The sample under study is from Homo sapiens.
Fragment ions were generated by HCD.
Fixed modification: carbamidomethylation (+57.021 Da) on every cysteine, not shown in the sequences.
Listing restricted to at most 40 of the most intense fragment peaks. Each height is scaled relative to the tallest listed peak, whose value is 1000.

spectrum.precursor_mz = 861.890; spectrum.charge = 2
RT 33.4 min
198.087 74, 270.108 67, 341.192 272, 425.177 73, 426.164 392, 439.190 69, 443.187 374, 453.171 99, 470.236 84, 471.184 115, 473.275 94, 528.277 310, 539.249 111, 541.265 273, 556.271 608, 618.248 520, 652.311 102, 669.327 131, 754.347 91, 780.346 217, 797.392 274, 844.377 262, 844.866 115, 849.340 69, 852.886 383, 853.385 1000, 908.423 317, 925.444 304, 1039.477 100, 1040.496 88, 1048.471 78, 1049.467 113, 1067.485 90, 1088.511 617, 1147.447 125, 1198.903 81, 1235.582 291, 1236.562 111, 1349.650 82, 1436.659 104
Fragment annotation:
* 853.385 = prec-NH3++
* 1088.511 = y9+
* 618.248 = b6-NH3+
* 852.886 = prec-H2O++
* 908.423 = y8-NH3+
* 925.444 = y8+
* 1235.582 = y10+
* 797.392 = y7+
* 541.265 = y5+
* 341.192 = y3+
* 780.346 = b7-H2O+
* 669.327 = y6+
* 471.184 = b5-NH3+
* 1436.659 = y12+
* 652.311 = y6-NH3+
* 754.347 = y13++
* 470.236 = y4+
* 1349.650 = y11+
* 198.087 = b2-H2O+
* 270.108 = b3-NH3+
Candidate: QSASNFYQQQAEGHK, near certain
Mods: none
Molecular formula: C73H107N23O26
Cleavages seen: 11 of 14
Protein: Bridging integrator 2 (BIN2, Q9UBW5)
Location: 45-59
Stretches of unproven order: Q1-S2, G13-K15